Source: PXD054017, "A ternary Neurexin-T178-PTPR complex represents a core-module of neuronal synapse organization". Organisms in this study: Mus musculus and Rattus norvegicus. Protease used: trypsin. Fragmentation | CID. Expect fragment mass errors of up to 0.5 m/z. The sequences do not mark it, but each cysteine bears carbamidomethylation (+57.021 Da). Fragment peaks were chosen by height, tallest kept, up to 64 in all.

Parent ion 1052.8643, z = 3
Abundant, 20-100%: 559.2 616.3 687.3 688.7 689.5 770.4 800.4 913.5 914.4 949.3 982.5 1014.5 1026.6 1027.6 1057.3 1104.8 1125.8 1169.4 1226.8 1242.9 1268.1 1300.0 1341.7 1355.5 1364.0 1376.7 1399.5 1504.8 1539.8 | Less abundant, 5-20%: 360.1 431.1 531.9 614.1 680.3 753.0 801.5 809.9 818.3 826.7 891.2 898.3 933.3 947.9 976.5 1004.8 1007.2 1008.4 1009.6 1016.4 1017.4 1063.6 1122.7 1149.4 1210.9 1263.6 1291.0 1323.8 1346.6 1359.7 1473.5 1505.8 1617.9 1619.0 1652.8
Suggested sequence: DPFAQNM[+15.9949]EISNLYIYDTVLLLANAFHK (confidence 0.98)
Mods: oxidation on M7 | Calculated mass: 3155.5638 Da | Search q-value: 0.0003 | Measured neutral mass: 3155.571 Da | Residues the ladder does not order: A4-Q5, N23-K27
Interpreted peaks:
  1026.6 y9
  1300.0 y22++
  800.4 y7
  913.5 y8
  687.3 y6
  1399.5 y24++
  1364.0 y23++ or b24++
  1104.8 y19++
  1504.8 y13
  770.4 b13++
  1242.9 y21++
  1169.4 y20++
  1341.7 y12
  1376.7 b12
  914.4 y8 isotope
  1014.5 y26+++
  1226.8 y11 or b21-H2O++
  616.3 y5
  982.5 y25+++
  1539.8 b13
  949.3 b8
  559.2 b5
  1027.6 y9 isotope
  1125.8 y10
  933.3 y24+++
  1004.8 y17++
  1617.9 y14
  801.5 y7 isotope
  1619.0 y14 isotope
  947.9 y16++
  1263.6 b11
  1016.4 b17++
  431.1 b4 or y3
  1652.8 b14
  891.2 y15++
  531.9 b9++
  826.7 b14++
  614.1 y11++
  753.0 y13++
  1122.7 b19++
  360.1 b3
  1323.8 y12-H2O
  1149.4 b10
  809.9 y14++